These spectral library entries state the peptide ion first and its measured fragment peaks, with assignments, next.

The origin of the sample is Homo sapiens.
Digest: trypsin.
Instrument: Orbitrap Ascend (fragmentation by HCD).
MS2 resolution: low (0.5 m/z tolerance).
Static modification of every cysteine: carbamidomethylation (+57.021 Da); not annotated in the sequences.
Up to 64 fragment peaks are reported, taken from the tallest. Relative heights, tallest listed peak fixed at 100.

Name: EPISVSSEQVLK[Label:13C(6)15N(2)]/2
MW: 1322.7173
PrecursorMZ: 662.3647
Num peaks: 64
129.08 3
136.14 6
137.15 7 y(1)-H2O
143.10 4
155.12 8 y(1)
159.18 6
173.09 6
181.12 8
183.11 12
187.01 5
199.06 8 a(2)
201.05 9
209.05 9 b(2)-H2O
227.05 5 b(2)
230.04 4
244.06 3
268.11 7 y(2)
274.25 3
294.15 13
299.90 4
349.16 4
367.30 8 y(3)
373.15 3
375.03 4
381.12 7
391.19 27
392.11 6
409.22 15 b(4)-H2O
432.09 7
444.21 3
454.13 3
462.25 8
471.28 4
490.27 8
495.33 10 y(4)
503.22 4
503.98 3
508.22 4 b(5)-H2O
513.29 3
514.16 5
518.31 4
531.27 8
555.24 4
577.36 4
580.43 3
595.25 6 b(6)-H2O
597.99 5 y(11)^2
600.32 3
613.23 4 b(6)
618.25 7
624.40 6 y(5)
634.34 4
644.51 10
653.52 10 precursor-H2O^2
657.35 4
711.46 19 y(6)
780.66 5
798.53 100 y(7)
799.41 5 y(7) iso1
812.53 6
897.51 22 y(8)
967.60 4 y(9)-NH3
984.59 54 y(9)
1097.68 12 y(10)
Est. probability: 99%

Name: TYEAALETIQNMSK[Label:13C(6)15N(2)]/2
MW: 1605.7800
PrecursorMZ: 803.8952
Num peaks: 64
136.08 39 imm(Y)
173.09 17
185.12 25
199.05 13
201.08 17
227.06 11
237.10 100 a(2)
242.14 22 y(2)
243.06 22
265.03 39 b(2)
327.14 11
355.10 11
359.08 12
364.15 12
373.18 11 y(3)
385.25 11
394.20 28 b(3)
414.13 11
442.37 12
445.12 13
447.21 12 b(4)-H2O
465.19 22 b(4)
468.21 11
487.17 29 y(4)
488.10 15
491.25 13
492.99 11
505.17 12
518.25 18 b(5)-H2O
536.18 12 b(5)
554.21 13
567.34 11
579.24 14
582.26 12
597.26 17 y(5)-H2O
598.31 23 y(5)-NH3 or y(11)-H2O^2
615.35 32 y(5)
619.13 11
628.31 12
629.30 14
631.40 13
637.40 12
643.33 12
704.26 16
706.49 16
712.35 11
718.51 15
728.46 23 y(6)
744.21 11
794.80 13 precursor-H2O^2
806.73 11
829.39 38 y(7)
905.54 18
927.34 14
940.39 11
958.52 41 y(8)
1071.66 52 y(9)
1119.61 14
1137.49 11
1138.51 12
1142.60 40 y(10)
1213.61 38 y(11)
1323.66 12
1342.63 29 y(12)
Est. probability: 99%

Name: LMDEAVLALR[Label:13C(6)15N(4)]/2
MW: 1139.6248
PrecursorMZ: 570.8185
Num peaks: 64
120.05 21
129.14 20
130.07 13
137.01 5
143.11 75
144.17 14
169.09 39
181.16 5
185.05 19 y(1)
204.19 13
205.12 7
211.14 9
212.22 7
217.04 36 a(2)
228.11 7 b(2)-NH3
239.22 6
242.12 6
243.06 8
244.11 12
245.10 11 b(2)
256.09 54
257.17 17
267.11 5
284.21 12
316.17 10
319.07 21
329.13 6
369.18 7 y(3)
391.16 8 y(7)^2
442.25 6
464.30 6 y(4)-H2O
466.30 10
467.16 7
482.33 18 y(4)
523.38 6
562.01 12 precursor-H2O^2
581.41 23 y(5)
613.38 8
614.28 9
635.39 6 y(6)-NH3
636.27 10
652.49 29 y(6)
653.24 6
654.36 5
685.48 8
711.29 7
728.35 9
729.35 21
753.88 5
763.55 5 y(7)-H2O
781.49 24 y(7)
798.62 5
822.46 8
828.59 6
839.48 16
840.46 22
856.41 16
857.49 27
879.49 6 y(8)-NH3
880.42 7
896.53 100 y(8)
969.45 6
970.43 18
1027.52 22 y(9)
Est. probability: 98%

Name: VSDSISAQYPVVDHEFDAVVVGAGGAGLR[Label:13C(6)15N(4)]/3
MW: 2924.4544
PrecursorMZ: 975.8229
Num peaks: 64
159.06 23 a(2)
169.01 24 b(2)-H2O
185.20 23 y(1)
195.19 20 b(4)^2
201.07 19
227.04 19
244.09 23
284.12 31 b(3)-H2O
353.25 20
354.03 70
355.09 23
373.10 25
385.09 29
389.14 19 b(4)
430.06 43
439.23 71
448.11 52
467.13 49
484.14 20 b(5)-H2O
519.16 93 y(12)^2
548.28 20
550.13 22
614.39 19
632.31 100
635.30 27
650.28 27 y(8)-H2O or y(14)^2
668.37 47 y(8)
710.51 22
724.56 60
725.38 20
726.56 29
731.02 20
745.37 27
754.46 23
767.57 22 y(9)
832.84 21
840.46 21 y(17)^2
848.37 19 y(10)-H2O
866.56 35 y(10)
886.69 21
890.15 20 y(18)^2
898.50 19
914.41 32
915.52 37
919.04 49
940.51 21
949.51 21
957.67 33
965.48 36 y(11)
987.99 62 y(20)^2
1036.77 26 y(12)
1069.21 31
1086.82 24
1125.28 19
1151.65 21 y(13)
1152.55 21
1169.01 32 y(23)^2
1185.03 21 b(23)-NH3^2 or b(23)-H2O^2
1212.63 80 y(24)^2
1222.79 33
1298.71 47 y(14)
1490.03 23
1590.30 20
1739.76 19
Est. probability: 99%

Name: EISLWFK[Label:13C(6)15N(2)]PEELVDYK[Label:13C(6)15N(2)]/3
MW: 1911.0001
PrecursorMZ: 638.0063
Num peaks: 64
154.99 14 y(1)
159.13 42 imm(W)
170.05 8
173.09 20
185.14 5
197.09 18
201.09 9
215.13 52 a(2)
225.11 8 b(2)-H2O
227.05 4
239.06 5
243.11 8 b(2)
284.17 15
289.12 6
294.04 6
300.16 5 y(2)-H2O
306.09 15
312.15 14 b(3)-H2O
317.09 6
318.17 39 y(2)
334.16 4
356.10 9
379.25 6
387.14 12
397.35 5
425.23 8 b(4)-H2O
433.22 16 y(3)
453.36 5
469.26 15
470.35 8
484.90 6
488.10 5
500.63 10 y(8)^2
532.37 7 y(4)
534.42 5
552.22 5
565.21 5
568.59 31 y(9)^2
611.31 11 b(5)-H2O
642.33 17 y(10)^2
645.41 5 y(5)
655.78 4
683.38 18
704.36 5
726.94 4
735.33 43 y(11)^2
774.42 13 y(6)
791.96 5 y(12)^2
819.47 10
835.44 27 y(13)^2
846.32 6
866.53 19
867.50 7
903.53 7 y(7)
964.73 7
966.59 5
982.55 7 y(8)-H2O
999.43 8
1000.52 100 y(8)
1001.47 15 y(8) iso1
1136.71 14 y(9)
1152.54 7
1283.71 15 y(10)
1352.62 9
Est. probability: 99%

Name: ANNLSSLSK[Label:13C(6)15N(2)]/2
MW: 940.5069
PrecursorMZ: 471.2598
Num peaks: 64
110.06 14
129.04 14
136.05 25
137.11 28 y(1)-H2O
141.09 28
143.11 13
155.08 19 y(1)
169.07 28 b(2)-NH3
175.11 13
185.07 16
186.09 57 b(2)
187.11 24
200.07 14
212.04 14
215.06 13
224.21 14
230.10 17
242.08 56 y(2)
244.16 15
255.12 11
258.11 13
265.11 13 y(5)^2
270.04 14
283.09 16 b(3)-NH3
300.14 20 b(3)
351.10 14
355.21 24 y(3)
356.16 12
361.38 13
368.13 13
375.18 12
383.28 16
384.21 11
409.86 12
418.45 14
427.16 13
440.13 12
442.26 44 y(4)
453.18 18
454.22 17
456.20 24
457.28 14
462.40 25 precursor-H2O^2
497.33 11
511.40 13
529.34 100 y(5)
553.39 12
567.27 12
570.39 21
628.45 15
642.42 44 y(6)
648.40 17
649.38 12
684.44 29
698.40 22
699.42 14
727.42 17
728.46 23
739.53 12
756.45 77 y(7)
778.39 12
836.46 18
870.54 14 y(8)
881.44 17
Est. probability: 99%